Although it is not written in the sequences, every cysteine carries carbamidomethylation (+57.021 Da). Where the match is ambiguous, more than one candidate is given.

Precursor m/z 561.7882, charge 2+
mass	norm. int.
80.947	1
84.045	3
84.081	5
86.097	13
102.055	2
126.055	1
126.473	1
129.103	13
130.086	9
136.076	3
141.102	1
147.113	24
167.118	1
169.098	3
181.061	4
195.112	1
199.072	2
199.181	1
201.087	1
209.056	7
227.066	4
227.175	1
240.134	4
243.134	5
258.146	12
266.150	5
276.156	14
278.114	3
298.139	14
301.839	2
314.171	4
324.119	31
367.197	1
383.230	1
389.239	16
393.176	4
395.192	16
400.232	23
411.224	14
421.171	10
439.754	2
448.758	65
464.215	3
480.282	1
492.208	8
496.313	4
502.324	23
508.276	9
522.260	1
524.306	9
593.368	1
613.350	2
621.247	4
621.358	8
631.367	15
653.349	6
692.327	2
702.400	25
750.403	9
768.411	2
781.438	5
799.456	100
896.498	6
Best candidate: [Gln->pyro-Glu]-QDPPAELLEK
Reliability: near certain, 99%
Competing matches: nothing close
Mods: cyclisation to pyroglutamate on the N-terminus
Formula: C50H79N11O18
Precursor mass error: +1.2 ppm
Explained intensity: 92%
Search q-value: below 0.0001
Protein: UDP-glucose 4-epimerase (SMACR_01166, A0A8S8ZHJ5)
Protein positions: 357-366
Neutral mass: 1121.562 Da
What each peak is: 84.045 [a1], 84.081 [Imm-K-NH3], 86.097 [Imm-L/I], 102.055 [Imm-E], 129.103 [y1-H2O], 130.086 [y1-NH3], 141.102 [int(PA-CO)], 147.113 [y1], 167.118 [int(PP-CO)], 169.098 [int(PA)], 195.112 [int(PP)], 199.072 [a2], 199.181 [int(LL-CO)], 201.087 [int(AE)], 209.056 [b2-H2O], 227.066 [b2], 227.175 [int(LL)], 243.134 [int(EL)], 258.146 [y2-H2O], 266.150 [int(PPA)], 276.156 [y2], 298.139 [int(PAE)], 314.171 [int(AEL)], 324.119 [b3], 389.239 [y3], 393.176 [a4], 395.192 [int(PPAE)], 400.232 [y7²⁺], 411.224 [int(PAEL)], 421.171 [b4], 439.754 [y8-H2O²⁺], 448.758 [y8²⁺], 464.215 [a5], 492.208 [b5], 502.324 [y4], 508.276 [int(PPAEL)], 524.306 [int(PAELL)], 613.350 [y5-H2O], 621.247 [b6], 621.358 [int(PPAELL)], 631.367 [y5], 653.349 [int(PAELLE)], 702.400 [y6], 781.438 [y7-H2O], 799.456 [y7]

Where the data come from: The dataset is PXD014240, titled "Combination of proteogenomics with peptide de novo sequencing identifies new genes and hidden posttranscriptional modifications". This one is from Sordaria macrospora. The protein sample was treated with trypsin for digestion.